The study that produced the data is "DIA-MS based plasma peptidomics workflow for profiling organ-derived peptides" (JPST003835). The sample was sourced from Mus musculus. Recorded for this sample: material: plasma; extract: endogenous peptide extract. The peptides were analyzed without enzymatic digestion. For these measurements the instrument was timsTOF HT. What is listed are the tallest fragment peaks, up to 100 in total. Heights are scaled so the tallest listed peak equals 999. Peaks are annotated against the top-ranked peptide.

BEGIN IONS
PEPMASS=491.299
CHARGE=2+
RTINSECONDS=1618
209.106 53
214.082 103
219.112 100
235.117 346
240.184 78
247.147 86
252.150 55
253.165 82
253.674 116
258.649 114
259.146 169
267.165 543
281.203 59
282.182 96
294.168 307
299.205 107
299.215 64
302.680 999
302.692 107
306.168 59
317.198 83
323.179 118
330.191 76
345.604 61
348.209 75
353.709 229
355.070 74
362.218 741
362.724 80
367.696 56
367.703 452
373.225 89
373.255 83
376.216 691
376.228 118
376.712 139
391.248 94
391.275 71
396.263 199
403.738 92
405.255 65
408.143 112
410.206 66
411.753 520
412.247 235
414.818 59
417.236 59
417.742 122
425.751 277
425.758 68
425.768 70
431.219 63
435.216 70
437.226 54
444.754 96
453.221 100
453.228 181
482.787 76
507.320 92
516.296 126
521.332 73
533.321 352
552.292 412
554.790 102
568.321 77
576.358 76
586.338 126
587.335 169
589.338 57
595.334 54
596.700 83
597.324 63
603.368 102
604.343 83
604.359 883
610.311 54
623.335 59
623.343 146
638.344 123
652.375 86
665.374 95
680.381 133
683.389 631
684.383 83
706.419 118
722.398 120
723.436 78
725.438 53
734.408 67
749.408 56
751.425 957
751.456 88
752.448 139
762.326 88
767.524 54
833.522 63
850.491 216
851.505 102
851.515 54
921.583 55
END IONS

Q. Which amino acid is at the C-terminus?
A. Leucine or isoleucine, symbol L/I.

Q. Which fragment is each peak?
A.
ion	m/z
y5	586.338
y6	683.389
b3	299.205
b4	396.263
b5	533.321
b5^2	267.165
b6	604.359
b6^2	302.680
b7	751.425
b7^2	376.216
b8	850.491
b8^2	425.751
b3-17	282.182
b5-17	516.296
b5-17^2	258.649
b6-17	587.335
b6-17^2	294.168
b7-17	734.408
b7-17^2	367.703
b8-17^2	417.236
a6	576.358
a7	723.436
precursor-17^2	482.787
internal-AF	219.112
internal-PH	235.117
internal-PHAF	453.228
internal-PHAFV	552.292

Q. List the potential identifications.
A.
#1 KGIPHAFVL - firm, 99%

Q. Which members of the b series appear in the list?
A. b3, b4, b5, b6, b7 and b8.

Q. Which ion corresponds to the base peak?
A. The ion at m/z 302.680 is b6^2, corresponding to the first 6 residues (KGIPHA), charge 2+.